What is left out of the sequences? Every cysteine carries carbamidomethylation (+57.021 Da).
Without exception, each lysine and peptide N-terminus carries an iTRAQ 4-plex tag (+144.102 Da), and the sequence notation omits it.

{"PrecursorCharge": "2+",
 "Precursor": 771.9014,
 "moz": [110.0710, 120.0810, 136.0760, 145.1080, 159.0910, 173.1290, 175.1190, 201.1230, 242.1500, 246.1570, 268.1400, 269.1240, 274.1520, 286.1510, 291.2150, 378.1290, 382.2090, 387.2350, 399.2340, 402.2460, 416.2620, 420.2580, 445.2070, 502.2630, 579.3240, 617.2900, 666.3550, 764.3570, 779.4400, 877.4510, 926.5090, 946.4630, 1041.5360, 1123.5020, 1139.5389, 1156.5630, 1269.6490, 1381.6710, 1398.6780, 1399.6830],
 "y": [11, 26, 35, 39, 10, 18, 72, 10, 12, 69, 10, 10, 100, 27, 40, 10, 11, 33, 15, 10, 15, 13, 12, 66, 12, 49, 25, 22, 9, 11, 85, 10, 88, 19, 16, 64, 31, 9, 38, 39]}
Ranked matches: {"ELN(deam)DFISYLQR": "high"}
Theoretical neutral mass: 1541.7848 Da | Precursor error: +2.3 ppm | Matched intensity: 80% | Bonds covered: 9 of 10 | Neutral mass: 1541.788 Da | Order not shown by the fragments: L9-Q10
Peak identities: y1+ at 175.1190; y3+ at 416.2620; y4+ at 579.3240; y5+ at 666.3550; y6+ at 779.4400; y7+ at 926.5090; y8+ at 1041.5360; y9+ at 1156.5630; y10+ at 1269.6490; b1+ at 274.1520; b2+ at 387.2350; b3+ at 502.2630; b4+ at 617.2900; b5+ at 764.3570; y2-NH3+ at 286.1510; y3-NH3+ at 399.2340; y9-NH3+ at 1139.5389; b7-H2O+ at 946.4630; a1+ at 246.1570; internal-IS-CO at 173.1290; internal-IS at 201.1230; internal-LQ at 242.1500; internal-N(deam)DF at 378.1290; imm. F at 120.0810; imm. Y at 136.0760; intact tag at 145.1080

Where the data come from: Sample species: Mus musculus. Sample conditions: material: sperm; itraq mix: Cmtm4 knockout and wild type. The digest was prepared with trypsin. The experiment used Q Exactive as its mass spectrometer.